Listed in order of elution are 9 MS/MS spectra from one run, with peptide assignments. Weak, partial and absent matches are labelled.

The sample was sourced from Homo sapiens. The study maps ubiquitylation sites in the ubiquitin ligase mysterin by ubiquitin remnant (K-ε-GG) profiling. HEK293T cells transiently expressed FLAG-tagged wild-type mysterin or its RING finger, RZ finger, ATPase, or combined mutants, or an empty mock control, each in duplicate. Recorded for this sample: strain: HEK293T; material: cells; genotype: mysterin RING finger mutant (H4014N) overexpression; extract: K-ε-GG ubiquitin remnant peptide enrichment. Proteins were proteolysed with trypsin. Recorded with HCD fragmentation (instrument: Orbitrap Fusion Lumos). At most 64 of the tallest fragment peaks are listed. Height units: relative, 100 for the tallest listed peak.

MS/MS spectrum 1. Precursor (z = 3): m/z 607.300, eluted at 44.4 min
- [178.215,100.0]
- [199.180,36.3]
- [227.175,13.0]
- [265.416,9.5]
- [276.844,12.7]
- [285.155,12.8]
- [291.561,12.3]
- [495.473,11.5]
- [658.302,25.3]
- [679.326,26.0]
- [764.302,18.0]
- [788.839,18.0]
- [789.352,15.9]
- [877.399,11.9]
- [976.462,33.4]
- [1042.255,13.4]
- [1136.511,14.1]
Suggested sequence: LLQSK[GG]C[Carbamidomethyl]PAESVDSSGK, 90%
PTMs: a diglycine remnant of ubiquitin on K5 and carbamidomethylation on C6
Share of listed intensity explained: 37%
Cleavages seen: 4 of 15
Marked peaks: 199.180: a2 | 227.175: b2 | 679.326: y7 | 788.839: y14-17^2+ | 976.462: y10 | 1136.511: y11

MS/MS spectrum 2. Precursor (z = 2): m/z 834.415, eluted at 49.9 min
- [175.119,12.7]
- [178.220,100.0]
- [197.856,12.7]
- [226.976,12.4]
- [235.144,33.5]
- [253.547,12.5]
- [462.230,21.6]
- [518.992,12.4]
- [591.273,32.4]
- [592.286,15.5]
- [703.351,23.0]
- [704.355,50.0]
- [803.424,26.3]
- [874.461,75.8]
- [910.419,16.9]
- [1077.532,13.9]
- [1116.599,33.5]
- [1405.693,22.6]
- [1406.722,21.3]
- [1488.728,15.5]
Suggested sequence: YVDSSK[GG]AVIETADR, 99%
PTMs: a diglycine remnant of ubiquitin on K6
Share of listed intensity explained: 59%
Cleavages seen: 8 of 13
Marked peaks: 175.119: y1 | 235.144: a2 | 462.230: y4 | 591.273: y5 | 703.351: y12^2+ | 704.355: y6 | 803.424: y7 | 874.461: y8 | 1116.599: y9 | 1405.693: y12

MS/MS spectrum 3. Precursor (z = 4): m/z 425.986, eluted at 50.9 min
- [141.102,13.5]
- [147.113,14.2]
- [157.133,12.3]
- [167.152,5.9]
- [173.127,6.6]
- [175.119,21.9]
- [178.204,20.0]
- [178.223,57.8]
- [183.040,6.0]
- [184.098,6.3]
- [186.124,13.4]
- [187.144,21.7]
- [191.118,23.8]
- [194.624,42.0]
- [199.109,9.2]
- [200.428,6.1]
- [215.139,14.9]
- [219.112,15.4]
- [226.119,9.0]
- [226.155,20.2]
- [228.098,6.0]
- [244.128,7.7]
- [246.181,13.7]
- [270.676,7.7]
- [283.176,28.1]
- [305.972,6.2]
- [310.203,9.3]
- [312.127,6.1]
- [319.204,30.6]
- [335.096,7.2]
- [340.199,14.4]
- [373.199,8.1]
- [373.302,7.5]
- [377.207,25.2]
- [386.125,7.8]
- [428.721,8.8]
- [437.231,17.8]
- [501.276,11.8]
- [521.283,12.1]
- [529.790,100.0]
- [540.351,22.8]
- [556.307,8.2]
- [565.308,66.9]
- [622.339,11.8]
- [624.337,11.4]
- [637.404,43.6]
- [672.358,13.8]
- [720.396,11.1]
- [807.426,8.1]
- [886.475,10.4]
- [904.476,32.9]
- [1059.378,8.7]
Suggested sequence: K[GG]PTLDKPSPETFVK, 80% / KPTLDK[GG]PSPETFVK, 10%
Marked peaks for the first candidate: 147.113: y1 | 246.181: y2 | 340.199: b2 | 622.339: y11-17^2+ | 672.358: y12-18^2+ | 720.396: y6 | 807.426: y7 | 886.475: y8-18 | 904.476: y8

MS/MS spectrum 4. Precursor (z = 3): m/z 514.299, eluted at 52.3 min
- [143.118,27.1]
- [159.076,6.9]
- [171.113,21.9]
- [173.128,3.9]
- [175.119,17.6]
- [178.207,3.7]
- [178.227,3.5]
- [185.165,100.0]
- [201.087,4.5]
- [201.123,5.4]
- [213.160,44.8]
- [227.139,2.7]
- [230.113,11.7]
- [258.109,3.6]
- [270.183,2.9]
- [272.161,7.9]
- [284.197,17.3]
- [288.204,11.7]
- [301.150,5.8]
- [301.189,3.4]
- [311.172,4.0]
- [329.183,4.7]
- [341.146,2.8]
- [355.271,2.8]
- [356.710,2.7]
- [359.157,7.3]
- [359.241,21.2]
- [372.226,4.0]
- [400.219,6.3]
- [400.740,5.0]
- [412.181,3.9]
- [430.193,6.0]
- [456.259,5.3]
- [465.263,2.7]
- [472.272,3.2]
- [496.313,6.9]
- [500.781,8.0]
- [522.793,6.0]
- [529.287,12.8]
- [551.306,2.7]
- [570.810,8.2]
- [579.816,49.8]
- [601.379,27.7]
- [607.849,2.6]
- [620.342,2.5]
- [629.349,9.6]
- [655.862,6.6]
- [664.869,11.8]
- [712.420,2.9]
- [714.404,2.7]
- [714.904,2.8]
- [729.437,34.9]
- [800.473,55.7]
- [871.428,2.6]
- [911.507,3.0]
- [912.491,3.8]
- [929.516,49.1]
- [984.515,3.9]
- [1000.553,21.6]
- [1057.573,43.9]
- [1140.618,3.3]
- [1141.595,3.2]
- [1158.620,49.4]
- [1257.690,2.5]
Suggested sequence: IVAVTGAEAQK[GG]ALR, 99%
PTMs: a diglycine remnant of ubiquitin on K11
Share of listed intensity explained: 91%
Cleavages seen: 13 of 13
Marked peaks: 143.118: int VA-28 | 159.076: int TG | 171.113: int VA | 173.128: int VT-28 | 175.119: y1 | 185.165: a2 | 201.087: int AE | 201.123: int VT | 213.160: b2 | 230.113: int TGA | 258.109: int GAE | 270.183: int VAV | 272.161: int AVT | 284.197: b3 | 288.204: y2 | 301.189: y4^2+ | 329.183: int AVTG | 356.710: y5-17^2+ | 359.157: int TGAE | 359.241: y3 | 400.740: y6^2+ | 456.259: y7-18^2+ | 465.263: y7^2+ | 500.781: y8^2+ | 529.287: y9^2+ | 570.810: y10-18^2+ | 579.816: y10^2+ | 601.379: y4 | 620.342: y11-18^2+ | 629.349: y11^2+ | 655.862: y12-18^2+ | 664.869: y12^2+ | 714.404: y13^2+ | 714.904: y13^2+ isotope | 729.437: y5 | 800.473: y6 | 911.507: y7-18 | 912.491: y7-17 | 929.516: y7 | 1000.553: y8 | 1057.573: y9 | 1140.618: y10-18 | 1141.595: y10-17 | 1158.620: y10 | 1257.690: y11

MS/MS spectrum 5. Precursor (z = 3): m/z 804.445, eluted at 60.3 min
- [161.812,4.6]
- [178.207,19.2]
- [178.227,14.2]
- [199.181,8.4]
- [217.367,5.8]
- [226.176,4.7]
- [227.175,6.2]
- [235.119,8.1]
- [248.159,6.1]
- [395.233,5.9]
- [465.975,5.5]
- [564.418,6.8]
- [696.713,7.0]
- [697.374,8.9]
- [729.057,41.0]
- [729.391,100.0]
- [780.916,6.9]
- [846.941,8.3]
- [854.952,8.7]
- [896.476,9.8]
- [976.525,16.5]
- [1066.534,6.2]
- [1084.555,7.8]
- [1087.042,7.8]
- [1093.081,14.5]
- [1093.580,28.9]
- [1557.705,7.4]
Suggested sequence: LLPHK[GG]VFEGNRPTNSIVFTK, 60% / something else, 40%
Marked peaks: 199.181: a2 | 227.175: b2 | 248.159: y2 | 395.233: y3 | 729.057: y18^3+ | 729.391: y18^3+ isotope | 854.952: y15^2+ | 1084.555: y18-17^2+ | 1093.081: y18^2+ | 1093.580: y18^2+ isotope

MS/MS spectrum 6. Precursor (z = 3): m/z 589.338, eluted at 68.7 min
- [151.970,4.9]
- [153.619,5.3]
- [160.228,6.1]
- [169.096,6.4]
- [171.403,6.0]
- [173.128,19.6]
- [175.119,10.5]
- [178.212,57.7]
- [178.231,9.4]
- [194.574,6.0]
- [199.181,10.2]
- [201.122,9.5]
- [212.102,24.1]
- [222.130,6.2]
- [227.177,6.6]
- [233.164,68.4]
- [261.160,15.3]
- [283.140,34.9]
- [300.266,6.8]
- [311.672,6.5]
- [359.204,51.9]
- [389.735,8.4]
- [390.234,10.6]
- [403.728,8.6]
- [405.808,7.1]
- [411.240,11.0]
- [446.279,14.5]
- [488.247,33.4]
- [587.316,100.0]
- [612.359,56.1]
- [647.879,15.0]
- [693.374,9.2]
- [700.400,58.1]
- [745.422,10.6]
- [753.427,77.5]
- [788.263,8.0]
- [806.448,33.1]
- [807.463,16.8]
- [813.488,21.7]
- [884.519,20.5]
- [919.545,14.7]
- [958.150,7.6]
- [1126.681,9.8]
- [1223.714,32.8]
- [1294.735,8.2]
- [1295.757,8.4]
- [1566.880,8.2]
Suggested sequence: FLPNAPK[GG]ALIVEPSR, 99%
PTMs: a diglycine remnant of ubiquitin on K7
Share of listed intensity explained: 66%
Cleavages seen: 10 of 14
Marked peaks: 169.096: int AP | 175.119: y1 | 199.181: int LI-28 | 212.102: int PN | 227.177: int LI | 233.164: a2 | 261.160: b2 | 283.140: int PNA | 359.204: y3 | 488.247: y4 | 587.316: y5 | 612.359: y10^2+ | 647.879: y11^2+ | 693.374: int PNAPK[GG]A | 700.400: y6 | 753.427: y13^2+ | 813.488: y7 | 884.519: y8 | 1223.714: y10

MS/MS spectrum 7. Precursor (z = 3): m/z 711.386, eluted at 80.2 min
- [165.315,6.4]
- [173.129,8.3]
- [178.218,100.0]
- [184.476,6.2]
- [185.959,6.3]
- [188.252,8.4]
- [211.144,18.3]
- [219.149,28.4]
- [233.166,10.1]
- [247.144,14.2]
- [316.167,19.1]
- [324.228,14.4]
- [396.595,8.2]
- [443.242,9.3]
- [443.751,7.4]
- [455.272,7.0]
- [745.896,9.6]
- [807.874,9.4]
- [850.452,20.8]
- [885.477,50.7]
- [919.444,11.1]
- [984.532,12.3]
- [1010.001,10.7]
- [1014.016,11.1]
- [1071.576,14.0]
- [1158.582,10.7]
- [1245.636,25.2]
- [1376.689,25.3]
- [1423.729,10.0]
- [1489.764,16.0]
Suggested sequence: FVSVPIIMSSSVPEK[GG]IER, 90%
PTMs: a diglycine remnant of ubiquitin on K15
Share of listed intensity explained: 50%
Cleavages seen: 7 of 17
Marked peaks: 211.144: int PI | 219.149: a2 | 247.144: b2 | 316.167: b3-18 | 324.228: int PII | 443.242: y6^2+ | 850.452: y14^2+ | 885.477: y6 | 1071.576: y8 | 1245.636: y10 | 1376.689: y11 | 1489.764: y12

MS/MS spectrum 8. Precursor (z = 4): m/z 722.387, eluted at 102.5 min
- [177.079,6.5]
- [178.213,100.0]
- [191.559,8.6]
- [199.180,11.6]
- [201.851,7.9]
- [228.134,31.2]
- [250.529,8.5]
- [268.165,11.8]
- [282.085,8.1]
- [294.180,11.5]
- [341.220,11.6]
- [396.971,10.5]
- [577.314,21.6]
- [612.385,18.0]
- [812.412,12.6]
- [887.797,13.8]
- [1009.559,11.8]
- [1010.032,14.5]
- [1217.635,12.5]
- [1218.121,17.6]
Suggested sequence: VQLIDWNPLKLESTGLK[GG]EMPWFK, 35% / VQLIDWNPLK[GG]LESTGLKEMPWFK, 25% / something else, 40%
Marked peaks for the first candidate: 228.134: b2 | 294.180: y2 | 341.220: b3 | 577.314: y4 | 1009.559: y16^2+

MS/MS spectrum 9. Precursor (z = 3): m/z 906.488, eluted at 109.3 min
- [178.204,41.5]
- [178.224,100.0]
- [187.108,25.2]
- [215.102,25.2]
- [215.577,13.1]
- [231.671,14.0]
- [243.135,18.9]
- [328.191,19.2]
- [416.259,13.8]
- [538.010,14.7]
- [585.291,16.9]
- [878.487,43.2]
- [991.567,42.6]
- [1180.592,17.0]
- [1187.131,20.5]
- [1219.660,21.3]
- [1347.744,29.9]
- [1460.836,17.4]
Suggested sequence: DVIEQLQTTQTIQDILSNFK[GG]LR, 90%
PTMs: a diglycine remnant of ubiquitin on K20
Share of listed intensity explained: 57%
Cleavages seen: 8 of 21
Marked peaks: 187.108: a2 | 215.102: b2 | 243.135: int IE | 328.191: b3 | 585.291: b5 | 878.487: y6 | 991.567: y7 | 1187.131: y19-17^2+ | 1219.660: y9 | 1347.744: y10 | 1460.836: y11